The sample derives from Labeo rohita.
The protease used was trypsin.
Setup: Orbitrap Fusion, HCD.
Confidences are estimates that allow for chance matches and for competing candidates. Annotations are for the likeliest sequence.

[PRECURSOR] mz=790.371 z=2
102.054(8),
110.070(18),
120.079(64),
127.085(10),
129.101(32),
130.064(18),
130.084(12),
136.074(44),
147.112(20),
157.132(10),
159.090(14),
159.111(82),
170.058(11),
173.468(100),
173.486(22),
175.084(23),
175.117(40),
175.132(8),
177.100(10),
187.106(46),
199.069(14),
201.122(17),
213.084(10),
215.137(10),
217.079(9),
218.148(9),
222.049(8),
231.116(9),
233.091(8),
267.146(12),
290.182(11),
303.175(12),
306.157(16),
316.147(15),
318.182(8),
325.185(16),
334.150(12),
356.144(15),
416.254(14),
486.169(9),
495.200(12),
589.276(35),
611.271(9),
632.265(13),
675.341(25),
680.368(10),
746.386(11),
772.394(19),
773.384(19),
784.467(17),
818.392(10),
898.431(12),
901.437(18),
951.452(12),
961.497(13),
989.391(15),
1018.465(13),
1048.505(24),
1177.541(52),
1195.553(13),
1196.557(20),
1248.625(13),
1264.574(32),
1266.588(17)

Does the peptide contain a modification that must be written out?
No, none to report.

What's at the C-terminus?
K, lysine.

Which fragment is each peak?
| m/z | ion |
|---|---|
| 147.112 | y1 |
| 218.148 | y2 |
| 675.341 | y6 |
| 951.452 | y8 |
| 1177.541 | y10 |
| 589.276 | y10++ |
| 1264.574 | y11 |
| 187.106 | b2 |
| 316.147 | b3 |
| 129.101 | y1-H2O |
| 130.084 | y1-NH3 |
| 201.122 | y2-NH3 |
| 159.111 | a2 |
| 356.144 | int. PEE |
| 102.054 | immonium E |
| 120.079 | immonium F |
| 159.090 | immonium W |

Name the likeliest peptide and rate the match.
SVESPEEFWGDVAK
Est. probability: 99%

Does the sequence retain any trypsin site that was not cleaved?
No missed sites.

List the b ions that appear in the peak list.
b2 and b3.

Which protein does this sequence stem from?
Acetyl-coenzyme A synthetase (ROHU_030178, A0A498LU80), residues 166 to 179; the same sequence is also encoded elsewhere (other genes: 2).